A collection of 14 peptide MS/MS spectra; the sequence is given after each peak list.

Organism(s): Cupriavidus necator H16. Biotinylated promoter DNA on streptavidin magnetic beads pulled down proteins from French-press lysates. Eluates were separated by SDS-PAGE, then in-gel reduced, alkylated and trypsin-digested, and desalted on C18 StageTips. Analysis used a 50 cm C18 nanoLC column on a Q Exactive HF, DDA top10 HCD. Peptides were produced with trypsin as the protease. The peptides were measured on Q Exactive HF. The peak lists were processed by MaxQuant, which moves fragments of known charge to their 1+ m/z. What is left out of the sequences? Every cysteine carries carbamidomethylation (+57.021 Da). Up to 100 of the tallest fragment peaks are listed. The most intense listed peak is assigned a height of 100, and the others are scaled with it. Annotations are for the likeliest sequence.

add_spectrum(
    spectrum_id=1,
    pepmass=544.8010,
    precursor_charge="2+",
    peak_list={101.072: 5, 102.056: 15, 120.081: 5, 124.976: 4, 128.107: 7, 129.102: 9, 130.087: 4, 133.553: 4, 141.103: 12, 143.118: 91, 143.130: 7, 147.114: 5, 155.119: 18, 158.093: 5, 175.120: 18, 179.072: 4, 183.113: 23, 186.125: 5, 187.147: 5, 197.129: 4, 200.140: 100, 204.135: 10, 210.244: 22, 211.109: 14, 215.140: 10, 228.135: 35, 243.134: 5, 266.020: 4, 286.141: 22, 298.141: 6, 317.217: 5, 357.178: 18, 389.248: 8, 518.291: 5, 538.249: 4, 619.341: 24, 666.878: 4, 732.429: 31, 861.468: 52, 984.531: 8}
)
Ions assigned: 102.056 = imm(E), 158.093 = y1-NH3, 175.120 = y1, 197.129 = internal LT-H2O, 200.140 = a2, 211.109 = b2-NH3, 215.140 = internal LT, 228.135 = b2, 243.134 = internal LE, 357.178 = b3, 389.248 = y3, 518.291 = y4, 619.341 = y5, 732.429 = y6, 861.468 = y7
ID: NLELTETLR 0.99
Modified residues: none | Share of listed intensity explained: 54% | Bonds covered: 6 of 8 | From protein: DNA mismatch repair protein MutS (mutS, Q0KCC0) | Residues the ladder does not order: N1-L2, T7-L8

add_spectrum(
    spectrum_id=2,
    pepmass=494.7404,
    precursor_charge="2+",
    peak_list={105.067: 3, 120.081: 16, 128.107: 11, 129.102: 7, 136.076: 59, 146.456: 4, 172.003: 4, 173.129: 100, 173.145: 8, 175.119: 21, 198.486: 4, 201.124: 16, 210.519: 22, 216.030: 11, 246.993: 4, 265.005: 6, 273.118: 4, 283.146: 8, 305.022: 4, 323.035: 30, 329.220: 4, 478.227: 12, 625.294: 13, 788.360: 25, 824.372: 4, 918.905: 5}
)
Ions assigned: 120.081 = imm(F), 136.076 = imm(Y), 173.129 = a2, 175.119 = y1, 201.124 = b2, 273.118 = y2-NH3, 478.227 = y4, 625.294 = y5, 788.360 = y6
ID: SIYFTSDR 0.95
Modified residues: none | Share of listed intensity explained: 66% | Bonds covered: 4 of 7 | From protein: Tol-Pal system protein TolB (tolB, Q0K7W5) | Residues the ladder does not order: S1-I2, T5-D7

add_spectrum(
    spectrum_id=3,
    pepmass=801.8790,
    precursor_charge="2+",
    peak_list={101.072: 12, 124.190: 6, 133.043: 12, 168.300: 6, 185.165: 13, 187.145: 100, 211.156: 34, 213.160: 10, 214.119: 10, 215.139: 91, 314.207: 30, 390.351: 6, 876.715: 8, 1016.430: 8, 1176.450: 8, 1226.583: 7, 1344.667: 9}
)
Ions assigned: 133.043 = imm(C(cam)), 185.165 = internal IV-CO, 187.145 = a2, 213.160 = internal IV, 215.139 = b2, 314.207 = b3, 1016.430 = y10, 1176.450 = y11
ID: TIVLCTGDM[+15.9949]GFGSTK 0.90
Modified residues: oxidation on M9 | Share of listed intensity explained: 73% | Bonds covered: 4 of 14 | From protein: Serine--tRNA ligase (serS, Q0KDK9) | Residues the ladder does not order: T1-I2, T6-K15

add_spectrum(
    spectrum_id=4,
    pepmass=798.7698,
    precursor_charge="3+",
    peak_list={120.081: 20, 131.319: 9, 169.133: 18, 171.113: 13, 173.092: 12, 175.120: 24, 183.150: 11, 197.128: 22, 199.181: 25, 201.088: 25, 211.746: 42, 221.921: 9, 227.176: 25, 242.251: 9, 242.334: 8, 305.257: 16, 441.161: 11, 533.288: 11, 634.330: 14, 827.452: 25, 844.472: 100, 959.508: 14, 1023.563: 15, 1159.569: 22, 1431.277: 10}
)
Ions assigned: 169.133 = internal PV-CO, 171.113 = internal GL, 173.092 = internal AE-CO, 175.120 = y1, 197.128 = internal PV, 199.181 = a2, 201.088 = internal AE, 227.176 = b2, 533.288 = y4, 634.330 = y5, 827.452 = b8, 844.472 = y7, 959.508 = y8, 1023.563 = b10, 1159.569 = y10
ID: LLAEETGLPVLVAEDPLTCVVR 0.90
Modified residues: only the fixed ones | Share of listed intensity explained: 72% | Bonds covered: 9 of 21 | From protein: Cell shape-determining protein MreB (mreB, Q0KFF6) | Residues the ladder does not order: A3-L8, P9-V10, L11-V12, A13-E14, P16-L17, C19-V21

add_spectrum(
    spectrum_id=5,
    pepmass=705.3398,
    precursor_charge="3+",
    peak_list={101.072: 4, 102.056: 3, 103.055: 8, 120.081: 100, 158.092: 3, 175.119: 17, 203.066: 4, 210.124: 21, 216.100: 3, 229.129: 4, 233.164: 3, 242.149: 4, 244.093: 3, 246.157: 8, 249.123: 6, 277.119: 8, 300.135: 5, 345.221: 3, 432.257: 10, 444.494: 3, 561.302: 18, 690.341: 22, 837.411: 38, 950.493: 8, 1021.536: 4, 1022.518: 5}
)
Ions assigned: 101.072 = imm(Q), 102.056 = imm(E), 120.081 = imm(F), 158.092 = y1-NH3, 175.119 = y1, 203.066 = b2, 216.100 = internal TN, 229.129 = y2-NH3, 242.149 = internal LQ, 244.093 = internal NE, 246.157 = y2, 249.123 = internal FE-CO, 277.119 = internal FE, 345.221 = y3, 432.257 = y4, 561.302 = y5, 690.341 = y6, 837.411 = y7, 950.493 = y8, 1021.536 = y9
ID: SDLQTNESFAALFEESVAR 0.99
Modified residues: none | Share of listed intensity explained: 86% | Bonds covered: 10 of 18 | From protein: 30S ribosomal protein S1 (rpsA, Q0KDH6) | Residues the ladder does not order: S1-D2, L3-A10

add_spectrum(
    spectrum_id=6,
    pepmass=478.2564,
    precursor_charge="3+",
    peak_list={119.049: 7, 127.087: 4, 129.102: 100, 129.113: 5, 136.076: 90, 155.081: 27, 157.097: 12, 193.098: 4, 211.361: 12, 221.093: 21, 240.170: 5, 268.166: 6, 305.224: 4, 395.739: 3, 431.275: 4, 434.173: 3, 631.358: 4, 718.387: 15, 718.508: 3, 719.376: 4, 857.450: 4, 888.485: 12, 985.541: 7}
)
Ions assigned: 127.087 = internal PG-CO, 129.102 = a2, 129.113 = imm(R), 136.076 = imm(Y), 155.081 = internal PG, 157.097 = b2, 193.098 = internal YG-CO, 221.093 = internal YG, 268.166 = internal PGI, 431.275 = y3, 631.358 = y5, 718.387 = y6, 888.485 = y8, 985.541 = y9
ID: GVYGAPGISAEQRK 0.90
Modified residues: none | Share of listed intensity explained: 88% | Bonds covered: 6 of 13 | From protein: Probable extra-cytoplasmic solute receptor,putative component of transport system, tripartite tricarboxylate transport (TTT) family (H16_A3718, Q0K5E7) | Residues the ladder does not order: G1-V2, Y3-A5, G7-I8, A10-E11, Q12-K14

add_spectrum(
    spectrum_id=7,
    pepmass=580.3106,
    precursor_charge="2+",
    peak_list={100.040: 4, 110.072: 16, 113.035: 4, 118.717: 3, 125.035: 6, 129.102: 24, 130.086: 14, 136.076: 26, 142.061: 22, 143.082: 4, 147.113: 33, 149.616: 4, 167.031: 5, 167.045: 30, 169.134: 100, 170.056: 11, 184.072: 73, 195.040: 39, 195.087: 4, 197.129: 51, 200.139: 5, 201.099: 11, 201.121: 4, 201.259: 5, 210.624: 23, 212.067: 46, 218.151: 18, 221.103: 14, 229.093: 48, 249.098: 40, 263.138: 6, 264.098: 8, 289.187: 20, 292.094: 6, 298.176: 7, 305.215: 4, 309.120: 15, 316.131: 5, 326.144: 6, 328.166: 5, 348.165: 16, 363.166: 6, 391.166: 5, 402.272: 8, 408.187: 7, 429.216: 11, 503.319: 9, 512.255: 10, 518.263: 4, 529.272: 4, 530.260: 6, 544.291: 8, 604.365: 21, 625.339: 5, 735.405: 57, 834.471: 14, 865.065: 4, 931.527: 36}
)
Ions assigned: 129.102 = y1-H2O, 130.086 = y1-NH3, 147.113 = y1, 200.139 = y2-H2O, 201.099 = a2, 201.121 = y2-NH3, 212.067 = b2-NH3, 218.151 = y2, 229.093 = b2, 289.187 = y3, 309.120 = b3-NH3, 326.144 = b3, 328.166 = internal PVM, 402.272 = y4, 408.187 = b4-NH3, 429.216 = internal PVMT, 503.319 = y5, 530.260 = internal PVMTT, 604.365 = y6, 735.405 = y7, 834.471 = y8, 931.527 = y9
ID: NNPVMTTIAAK 0.99
Modified residues: none | Share of listed intensity explained: 42% | Bonds covered: 9 of 10 | From protein: C-type cytochrome (H16_A3451, Q0K652) | Residues the ladder does not order: none

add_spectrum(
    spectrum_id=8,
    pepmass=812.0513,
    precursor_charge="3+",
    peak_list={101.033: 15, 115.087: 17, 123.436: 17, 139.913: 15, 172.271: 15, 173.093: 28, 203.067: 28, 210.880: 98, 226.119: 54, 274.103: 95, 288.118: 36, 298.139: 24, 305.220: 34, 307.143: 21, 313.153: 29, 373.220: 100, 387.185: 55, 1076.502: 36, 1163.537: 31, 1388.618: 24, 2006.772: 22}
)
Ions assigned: 173.093 = internal AT, 203.067 = b2, 226.119 = internal PQ, 274.103 = b3, 288.118 = internal SEA, 298.139 = internal EAP, 313.153 = internal PQS, 373.220 = y3, 387.185 = b4, 1076.502 = y9, 1163.537 = y10
ID: SDALIATSSEAPQSPAEQYDPTR 0.90
Modified residues: none | Share of listed intensity explained: 65% | Bonds covered: 6 of 22 | From protein: Lipoyl synthase (lipA, Q0KFE6) | Residues the ladder does not order: S1-D2, I5-Q13, P15-D20, P21-R23

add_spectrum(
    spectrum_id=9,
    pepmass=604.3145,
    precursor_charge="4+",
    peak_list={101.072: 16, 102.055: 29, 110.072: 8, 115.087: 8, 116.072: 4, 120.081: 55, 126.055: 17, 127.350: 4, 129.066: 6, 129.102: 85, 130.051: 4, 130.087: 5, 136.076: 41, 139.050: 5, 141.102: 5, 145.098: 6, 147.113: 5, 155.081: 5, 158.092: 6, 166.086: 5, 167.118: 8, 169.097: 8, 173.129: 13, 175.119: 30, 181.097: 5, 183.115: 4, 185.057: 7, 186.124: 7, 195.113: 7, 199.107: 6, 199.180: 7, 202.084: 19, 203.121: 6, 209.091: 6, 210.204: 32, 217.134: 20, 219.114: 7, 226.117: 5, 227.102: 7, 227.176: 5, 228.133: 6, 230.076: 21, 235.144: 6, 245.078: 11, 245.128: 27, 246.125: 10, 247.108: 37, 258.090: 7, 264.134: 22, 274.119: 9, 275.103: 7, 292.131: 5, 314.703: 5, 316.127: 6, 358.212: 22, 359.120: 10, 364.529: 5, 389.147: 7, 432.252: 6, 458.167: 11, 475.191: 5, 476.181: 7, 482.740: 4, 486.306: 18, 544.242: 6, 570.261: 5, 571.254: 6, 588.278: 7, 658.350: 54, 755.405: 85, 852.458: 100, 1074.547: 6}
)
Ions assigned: 101.072 = a1, 102.055 = imm(E), 120.081 = imm(F), 136.076 = imm(Y), 158.092 = y1-NH3, 167.118 = internal PP-CO, 175.119 = y1, 195.113 = internal PP, 199.107 = internal EP-CO, 199.180 = internal LI-CO, 202.084 = internal NS, 209.091 = internal EP-H2O, 217.134 = internal PF-CO, 227.102 = internal EP, 227.176 = internal LI, 228.133 = internal IN, 230.076 = internal ND, 245.078 = internal DE, 245.128 = internal PF, 264.134 = a2, 274.119 = b2-H2O, 275.103 = b2-NH3, 292.131 = b2, 358.212 = internal PFL, 359.120 = internal NDE, 389.147 = b3-NH3, 432.252 = y3, 475.191 = b4-H2O, 476.181 = b4-NH3, 482.740 = y8-NH3++, 486.306 = internal IKPF, 588.278 = b5-H2O, 658.350 = y5, 755.405 = y6, 852.458 = y7
ID: QYNSIKPFLINDEPPPEKER 0.90
Modified residues: none | Share of listed intensity explained: 65% | Bonds covered: 6 of 19 | From protein: Succinate dehydrogenase iron-sulfur subunit (sdhB, Q0K8G0) | Residues the ladder does not order: Q1-Y2, N3-E13, P16-E17, K18-E19

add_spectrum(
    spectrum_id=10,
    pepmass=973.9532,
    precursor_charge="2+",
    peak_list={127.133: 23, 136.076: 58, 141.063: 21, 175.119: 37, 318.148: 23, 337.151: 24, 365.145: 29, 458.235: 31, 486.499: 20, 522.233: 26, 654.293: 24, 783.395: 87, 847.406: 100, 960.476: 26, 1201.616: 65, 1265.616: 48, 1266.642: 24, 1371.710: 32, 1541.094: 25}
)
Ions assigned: 136.076 = imm(Y), 175.119 = y1, 318.148 = internal M[+15.9949]GI, 337.151 = a4, 365.145 = b4, 458.235 = y4-CH4SO, 522.233 = y4, 783.395 = y7-CH4SO, 847.406 = y7, 960.476 = y8, 1201.616 = y11-CH4SO, 1265.616 = y11
ID: SGGYM[+15.9949]GISFAIPIDEAM[+15.9949]R 0.90
Modified residues: oxidation on M5 and oxidation on M17 | Share of listed intensity explained: 77% | Bonds covered: 6 of 17 | From protein: Probable periplasmic serine endoprotease DegP-like (H16_A2560, Q0K8M8) | Residues the ladder does not order: S1-Y4, M5-I7, S8-A10, P12-D14, E15-M17

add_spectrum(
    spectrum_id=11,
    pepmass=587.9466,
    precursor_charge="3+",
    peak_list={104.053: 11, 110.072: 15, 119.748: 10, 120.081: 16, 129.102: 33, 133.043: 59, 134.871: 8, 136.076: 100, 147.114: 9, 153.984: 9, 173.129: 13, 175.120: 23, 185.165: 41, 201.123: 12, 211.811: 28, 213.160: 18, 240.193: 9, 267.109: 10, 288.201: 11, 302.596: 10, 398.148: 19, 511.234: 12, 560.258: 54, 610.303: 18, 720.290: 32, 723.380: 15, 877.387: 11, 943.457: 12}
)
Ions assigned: 104.053 = imm(M), 110.072 = imm(H), 133.043 = imm(C(cam)), 136.076 = imm(Y), 175.120 = y1, 185.165 = internal LV-CO, 213.160 = internal LV, 267.109 = b2, 398.148 = b3, 511.234 = b4, 560.258 = y4, 610.303 = b5, 720.290 = y5, 723.380 = b6, 943.457 = b8
ID: EHMLVLYGVCPQCR 0.99
Modified residues: only the fixed ones | Share of listed intensity explained: 71% | Bonds covered: 9 of 13 | From protein: Ferric uptake regulation protein (fur, Q0K502) | Residues the ladder does not order: E1-H2, Y7-G8, P11-C13

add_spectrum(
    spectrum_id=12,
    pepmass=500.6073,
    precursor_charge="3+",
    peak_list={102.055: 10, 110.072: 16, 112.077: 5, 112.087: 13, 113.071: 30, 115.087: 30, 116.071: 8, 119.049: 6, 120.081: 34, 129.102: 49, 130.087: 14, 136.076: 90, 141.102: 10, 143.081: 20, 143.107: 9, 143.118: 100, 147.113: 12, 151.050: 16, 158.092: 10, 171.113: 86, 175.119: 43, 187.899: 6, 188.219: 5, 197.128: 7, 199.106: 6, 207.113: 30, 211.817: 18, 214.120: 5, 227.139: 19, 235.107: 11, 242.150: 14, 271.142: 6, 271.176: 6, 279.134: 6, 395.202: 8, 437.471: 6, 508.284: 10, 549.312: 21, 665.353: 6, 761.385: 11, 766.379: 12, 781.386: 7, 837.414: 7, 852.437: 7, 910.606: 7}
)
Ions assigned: 112.087 = imm(R-NH3), 120.081 = imm(F), 143.118 = a2, 158.092 = y1-NH3, 171.113 = b2, 175.119 = y1, 214.120 = internal AAA, 242.150 = b3, 271.142 = internal GVN, 549.312 = y4, 665.353 = y12++, 761.385 = y6
ID: VAAAGVNRPDVFQR 0.90
Modified residues: none | Share of listed intensity explained: 41% | Bonds covered: 5 of 13 | From protein: NAD(P)H-quinone oxidoreductase (H16_A1046, Q0KCT3) | Residues the ladder does not order: V1-A2, A4-R8, P9-D10, V11-Q13

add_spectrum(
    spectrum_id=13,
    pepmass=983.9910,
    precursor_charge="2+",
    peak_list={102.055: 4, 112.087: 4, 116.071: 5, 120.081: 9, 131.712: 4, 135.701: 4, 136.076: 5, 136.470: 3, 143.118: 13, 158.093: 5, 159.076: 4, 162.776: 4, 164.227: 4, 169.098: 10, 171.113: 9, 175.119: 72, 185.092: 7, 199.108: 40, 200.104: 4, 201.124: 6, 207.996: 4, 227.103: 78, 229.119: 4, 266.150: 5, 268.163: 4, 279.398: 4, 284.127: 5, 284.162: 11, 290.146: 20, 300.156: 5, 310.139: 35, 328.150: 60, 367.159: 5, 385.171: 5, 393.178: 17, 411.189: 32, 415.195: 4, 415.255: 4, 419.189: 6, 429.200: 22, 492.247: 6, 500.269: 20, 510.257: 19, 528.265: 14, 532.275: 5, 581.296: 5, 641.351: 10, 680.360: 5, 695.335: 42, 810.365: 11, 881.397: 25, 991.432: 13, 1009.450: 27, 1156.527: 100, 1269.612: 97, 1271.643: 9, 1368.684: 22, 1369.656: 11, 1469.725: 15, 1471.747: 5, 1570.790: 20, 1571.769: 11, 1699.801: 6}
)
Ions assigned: 102.055 = imm(E), 112.087 = imm(R-NH3), 120.081 = imm(F), 136.076 = imm(Y), 143.118 = a2, 158.093 = y1-NH3, 169.098 = internal AP, 171.113 = b2, 175.119 = y1, 199.108 = internal PE-CO, 200.104 = internal QA, 201.124 = internal TV, 227.103 = internal PE, 268.163 = b3, 290.146 = y2, 310.139 = internal PET-H2O, 328.150 = internal PET, 415.255 = internal TTVL, 419.189 = y3, 429.200 = internal PETT, 528.265 = internal PETTV, 532.275 = y4, 581.296 = b6-H2O, 641.351 = internal PETTVL, 680.360 = b7-H2O, 695.335 = y5, 810.365 = y6, 881.397 = y7, 1009.450 = y8, 1156.527 = y9, 1269.612 = y10, 1368.684 = y11, 1469.725 = y12, 1570.790 = y13, 1699.801 = y14
ID: VAPETTVLFQADYLEDR 0.99
Modified residues: none | Share of listed intensity explained: 78% | Bonds covered: 15 of 16 | Residues the ladder does not order: V1-A2

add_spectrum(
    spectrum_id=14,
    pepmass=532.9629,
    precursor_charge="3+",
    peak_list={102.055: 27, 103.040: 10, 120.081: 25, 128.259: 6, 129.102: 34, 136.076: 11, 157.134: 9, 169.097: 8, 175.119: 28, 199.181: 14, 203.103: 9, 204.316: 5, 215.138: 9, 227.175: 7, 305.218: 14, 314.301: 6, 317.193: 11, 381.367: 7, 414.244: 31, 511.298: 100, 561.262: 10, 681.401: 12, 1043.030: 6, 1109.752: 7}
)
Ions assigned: 102.055 = imm(E), 120.081 = imm(F), 169.097 = internal PA, 175.119 = y1, 199.181 = a2, 227.175 = b2, 317.193 = y3, 414.244 = y4, 511.298 = y5, 681.401 = y7
ID: LLGEFNLEGIPPAAR 0.90
Modified residues: none | Share of listed intensity explained: 65% | Bonds covered: 6 of 14 | From protein: Chaperone protein DnaK (dnaK, Q0K757) | Residues the ladder does not order: G3-E8, G9-I10